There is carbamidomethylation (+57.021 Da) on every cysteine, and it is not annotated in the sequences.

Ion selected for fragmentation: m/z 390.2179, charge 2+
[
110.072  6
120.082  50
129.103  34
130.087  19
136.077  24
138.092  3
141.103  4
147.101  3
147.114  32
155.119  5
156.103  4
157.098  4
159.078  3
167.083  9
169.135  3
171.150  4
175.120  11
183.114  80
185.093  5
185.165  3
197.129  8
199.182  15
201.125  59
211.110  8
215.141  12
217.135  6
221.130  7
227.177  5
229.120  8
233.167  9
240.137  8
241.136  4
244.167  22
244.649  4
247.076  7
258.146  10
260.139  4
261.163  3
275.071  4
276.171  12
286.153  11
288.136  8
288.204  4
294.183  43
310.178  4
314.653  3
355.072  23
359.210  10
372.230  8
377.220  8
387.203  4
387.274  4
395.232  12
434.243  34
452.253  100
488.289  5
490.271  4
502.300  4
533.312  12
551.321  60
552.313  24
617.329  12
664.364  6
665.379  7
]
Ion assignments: 120.082 (immonium F); 129.103 (y(1)-H2O); 130.087 (y(1)-NH3); 147.114 (y(1)); 157.098 (int(VG)); 159.078 (int(GT)); 201.125 (a(2)); 211.110 (b(2)-H2O); 229.120 (b(2)); 240.137 (int(VGT-H2O)); 258.146 (int(VGT)); 276.171 (y(2)-H2O); 294.183 (y(2)); 310.178 (b(3)-H2O); 377.220 (y(3)-H2O); 395.232 (y(3)); 434.243 (y(4)-H2O); 452.253 (y(4)); 533.312 (y(5)-H2O); 551.321 (y(5))
Sequence: EVVGTFK
Conf.: confident, 98%
Modifications: none
Calculated monoisotopic mass: 778.4225 Da
Share of listed intensity explained: 56%
Cleavages seen: 5 of 6
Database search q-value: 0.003
Protein match: Branched-chain-amino-acid aminotransferase, cytosolic (BCAT1, P54687)
Location: 20-26
Species: Homo sapiens
Observed mass: 778.421 Da
Residues the ladder does not order: E1-V2

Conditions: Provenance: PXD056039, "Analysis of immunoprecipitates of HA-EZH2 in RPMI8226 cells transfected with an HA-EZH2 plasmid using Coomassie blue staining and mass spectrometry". Sampled organism(s): Homo sapiens. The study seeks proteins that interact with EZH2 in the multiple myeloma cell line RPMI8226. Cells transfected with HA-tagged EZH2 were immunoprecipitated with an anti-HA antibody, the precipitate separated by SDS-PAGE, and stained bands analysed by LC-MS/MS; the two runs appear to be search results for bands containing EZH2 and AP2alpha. Sample details: strain: RPMI8226; material: myeloma cell line immunoprecipitate; genotype: transfected with HA-EZH2 plasmid; treatment: anti-HA immunoprecipitation (bait HA-EZH2); extract: anti-HA immunoprecipitate, SDS-PAGE gel band, trypsin digest. Proteins were cut into peptides with trypsin. Mass spectrometer LTQ Orbitrap, fragmentation HCD.